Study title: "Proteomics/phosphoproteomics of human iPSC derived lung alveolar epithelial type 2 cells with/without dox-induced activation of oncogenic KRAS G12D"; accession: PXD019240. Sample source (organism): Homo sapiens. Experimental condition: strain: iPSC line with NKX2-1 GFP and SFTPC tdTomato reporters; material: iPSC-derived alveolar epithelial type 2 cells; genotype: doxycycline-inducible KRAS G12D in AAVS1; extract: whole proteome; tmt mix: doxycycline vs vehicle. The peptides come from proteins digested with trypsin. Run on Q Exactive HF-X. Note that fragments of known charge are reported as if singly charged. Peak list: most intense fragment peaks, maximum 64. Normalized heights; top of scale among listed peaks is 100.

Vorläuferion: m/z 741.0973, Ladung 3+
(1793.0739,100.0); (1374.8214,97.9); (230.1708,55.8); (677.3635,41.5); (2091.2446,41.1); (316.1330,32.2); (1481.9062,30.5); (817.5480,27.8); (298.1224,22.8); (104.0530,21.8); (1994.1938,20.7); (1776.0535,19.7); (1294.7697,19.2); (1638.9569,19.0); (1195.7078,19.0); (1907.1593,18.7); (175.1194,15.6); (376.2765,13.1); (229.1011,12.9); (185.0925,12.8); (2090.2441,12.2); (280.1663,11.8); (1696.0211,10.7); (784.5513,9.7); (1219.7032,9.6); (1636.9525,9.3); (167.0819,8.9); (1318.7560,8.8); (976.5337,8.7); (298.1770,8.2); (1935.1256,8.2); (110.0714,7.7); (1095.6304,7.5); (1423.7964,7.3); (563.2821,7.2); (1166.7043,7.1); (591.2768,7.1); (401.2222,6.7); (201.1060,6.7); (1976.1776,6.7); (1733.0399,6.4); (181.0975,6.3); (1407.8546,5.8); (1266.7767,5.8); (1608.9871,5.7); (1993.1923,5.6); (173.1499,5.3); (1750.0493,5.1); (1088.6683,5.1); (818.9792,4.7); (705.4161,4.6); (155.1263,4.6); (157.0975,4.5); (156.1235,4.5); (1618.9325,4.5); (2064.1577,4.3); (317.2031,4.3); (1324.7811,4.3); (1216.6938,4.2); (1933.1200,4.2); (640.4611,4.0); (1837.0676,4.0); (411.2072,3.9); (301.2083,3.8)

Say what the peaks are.
y12 1793.0739; cleaved tag 230.1708; b3 316.1330; y5 817.5480; b3-H2O 298.1224; immonium M 104.0530; y12-NH3 1776.0535; y1 175.1194; b2 229.1011; y15 2090.2441; internal PSL-H2O 280.1663; y11 1696.0211; internal PSL 298.1770; a2 201.1060; y14-NH3 1976.1776; y10 1608.9871; y14 1993.1923; y8 1088.6683; internal PSYK[TMT6plex] 705.4161; b4-H2O 411.2072

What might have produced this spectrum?
MPSLPSYK[TMT6plex]VGDK[TMT6plex]IATR
Conf.: confident, 99%
Could also be: -

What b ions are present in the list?
b2 and b3.

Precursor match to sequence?
Error in ppm: -0.2 (calculated m/z 741.0975).

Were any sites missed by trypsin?
Missed cleavages: 2; C-terminal to K8 and K12.